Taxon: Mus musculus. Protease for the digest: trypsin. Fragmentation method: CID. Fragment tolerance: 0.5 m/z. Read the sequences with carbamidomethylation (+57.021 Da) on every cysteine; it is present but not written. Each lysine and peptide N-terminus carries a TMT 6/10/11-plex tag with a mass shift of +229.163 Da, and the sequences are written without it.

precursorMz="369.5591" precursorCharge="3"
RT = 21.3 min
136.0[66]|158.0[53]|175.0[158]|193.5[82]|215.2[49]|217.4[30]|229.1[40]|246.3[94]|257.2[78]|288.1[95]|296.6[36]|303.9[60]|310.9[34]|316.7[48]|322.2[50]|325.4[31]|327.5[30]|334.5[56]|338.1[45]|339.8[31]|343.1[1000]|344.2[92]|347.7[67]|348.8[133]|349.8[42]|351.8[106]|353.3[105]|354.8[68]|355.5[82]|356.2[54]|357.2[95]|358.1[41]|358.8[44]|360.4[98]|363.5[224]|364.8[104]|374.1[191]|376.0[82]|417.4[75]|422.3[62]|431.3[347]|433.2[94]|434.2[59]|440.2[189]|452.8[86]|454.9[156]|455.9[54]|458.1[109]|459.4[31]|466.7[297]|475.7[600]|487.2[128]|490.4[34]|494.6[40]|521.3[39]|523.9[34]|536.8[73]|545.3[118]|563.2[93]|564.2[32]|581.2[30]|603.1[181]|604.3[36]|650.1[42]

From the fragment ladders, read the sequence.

The precursor has m/z 369.5591 and charge 3+, which gives a neutral mass of 1105.655 Da.

We read the y series from the C-terminus, starting from water plus a proton (19.018):
y1 175.0: +156.0 = R
y2 246.3: +71.3 = A
y3 374.1: +127.8 = Q
y4 487.2: +113.1 = L/I
y5 650.1: +162.9 = Y
Subtracting the last y ion from MH+: 456.6 = a gap that fits A + R, or L/I + N, or Q + V, after taking off the terminal +229.16 (order open)

These steps get as far as [456.6 Da]YLQAR, leaving the gaps open. Leu and Ile weigh the same, so both are written L.

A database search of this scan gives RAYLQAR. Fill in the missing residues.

- [TMT6plex]-RA: calculated 456.301, observed 456.6
The peptide's calculated mass is 1105.656 Da.

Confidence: secure
Matched peaks: {"Imm-Y": 136.0, "y1": 175.0, "b1^2": 193.5, "y2": 246.3, "y3-NH3": 357.2, "parent-H2O^3": 363.5, "y3": 374.1, "b5^2": 431.3, "b2-NH3": 440.2, "b6^2": 466.7, "y4": 487.2, "y5": 650.1}